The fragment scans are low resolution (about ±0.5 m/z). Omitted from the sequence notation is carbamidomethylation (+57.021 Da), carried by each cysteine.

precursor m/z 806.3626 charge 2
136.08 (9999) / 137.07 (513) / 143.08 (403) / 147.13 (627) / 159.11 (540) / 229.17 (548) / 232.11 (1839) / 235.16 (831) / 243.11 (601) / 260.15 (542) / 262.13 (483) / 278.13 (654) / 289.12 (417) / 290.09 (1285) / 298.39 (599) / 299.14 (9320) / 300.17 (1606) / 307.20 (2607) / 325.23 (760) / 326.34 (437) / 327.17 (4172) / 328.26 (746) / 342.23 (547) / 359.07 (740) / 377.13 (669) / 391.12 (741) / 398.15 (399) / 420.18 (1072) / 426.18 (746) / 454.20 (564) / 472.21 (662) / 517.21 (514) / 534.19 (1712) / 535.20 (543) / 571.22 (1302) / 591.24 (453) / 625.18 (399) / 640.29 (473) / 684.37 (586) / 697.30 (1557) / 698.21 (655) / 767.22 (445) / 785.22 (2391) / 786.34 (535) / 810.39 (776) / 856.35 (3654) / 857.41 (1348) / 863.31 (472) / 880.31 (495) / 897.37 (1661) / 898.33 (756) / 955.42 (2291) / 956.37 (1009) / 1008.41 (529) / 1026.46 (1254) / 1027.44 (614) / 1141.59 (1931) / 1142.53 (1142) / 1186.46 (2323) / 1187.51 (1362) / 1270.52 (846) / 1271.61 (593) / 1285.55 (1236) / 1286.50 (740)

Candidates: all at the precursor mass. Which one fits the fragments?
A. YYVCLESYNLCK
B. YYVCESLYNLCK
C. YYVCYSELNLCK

B. b and y ion matches: 10 for A, 12 for B and 10 for C.

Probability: 99%
Annotation: 299.14 = a2, 327.17 = b2, 307.20 = y2, 785.22 = b6-NH3, 1186.46 = y9, 534.19 = y4, 897.37 = y7, 697.30 = y5, 1187.51 = y9 13C, 290.09 = y2-NH3, 1026.46 = y8, 1285.55 = y10, 420.18 = y3, 810.39 = y6, 426.18 = b3, 1286.50 = y10 13C, 147.13 = y1, 1027.44 = y8 13C, 535.20 = y4 13C, 786.34 = b6-NH3 13C, 1008.41 = y8-H2O, 517.21 = y4-NH3, 880.31 = y7-NH3, 289.12 = y2-H2O, 398.15 = a3